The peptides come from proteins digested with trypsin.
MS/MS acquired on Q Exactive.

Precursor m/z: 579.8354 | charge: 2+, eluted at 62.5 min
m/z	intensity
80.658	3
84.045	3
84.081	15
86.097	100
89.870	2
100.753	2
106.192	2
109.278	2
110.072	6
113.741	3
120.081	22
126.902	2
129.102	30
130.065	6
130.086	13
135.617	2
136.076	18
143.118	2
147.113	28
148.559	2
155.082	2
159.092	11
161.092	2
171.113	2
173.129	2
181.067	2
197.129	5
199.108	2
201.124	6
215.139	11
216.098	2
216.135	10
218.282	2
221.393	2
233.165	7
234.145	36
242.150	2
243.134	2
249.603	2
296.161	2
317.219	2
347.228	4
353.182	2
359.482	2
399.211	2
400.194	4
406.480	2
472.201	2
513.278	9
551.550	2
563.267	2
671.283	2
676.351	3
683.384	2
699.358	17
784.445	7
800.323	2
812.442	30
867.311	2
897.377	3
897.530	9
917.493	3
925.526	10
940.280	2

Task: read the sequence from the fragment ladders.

For precursor m/z 579.8354 and charge 2+: neutral mass 1157.656 Da.

For the y series, read from the C-terminus and start from water plus a proton (19.018):
y1 147.113: +128.095 = K
y2 234.145: +87.032 = S
y3 347.228: +113.083 = L/I
Last y ion to whole peptide (MH+): 811.44 = residues not identified by this step

b series from the N-terminal end, starting value H+ (1.007):
b ion 400.194: +399.187 = residues not identified by this step
b ion 513.278: +113.084 = L/I
b ion 699.358: +186.080 = W
b ion 812.442: +113.084 = L/I
b ion 925.526: +113.084 = L/I
Difference between MH+ less water and the last b ion: 215.13 = possibly K + S

From these steps alone: [399.187 Da]LWLLSK. L is written for L/I.

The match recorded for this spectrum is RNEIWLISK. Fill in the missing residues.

- RNE: calculated 399.187, observed 399.187
The whole peptide comes to 1157.656 Da, against 1157.656 measured.

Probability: 99%
Peak labels:
  84.045 E-H2O immonium
  84.081 K-NH3 immonium
  86.097 L/I immonium
  129.102 y1-H2O
  130.086 y1-NH3
  147.113 y1
  159.092 W immonium
  173.129 IS-CO internal
  201.124 IS internal
  215.139 EI-CO internal
  216.135 y2-H2O
  234.145 y2
  243.134 EI internal
  347.228 y3
  400.194 b3
  513.278 b4
  699.358 b5
  784.445 a6
  812.442 b6
  897.530 a7
  925.526 b7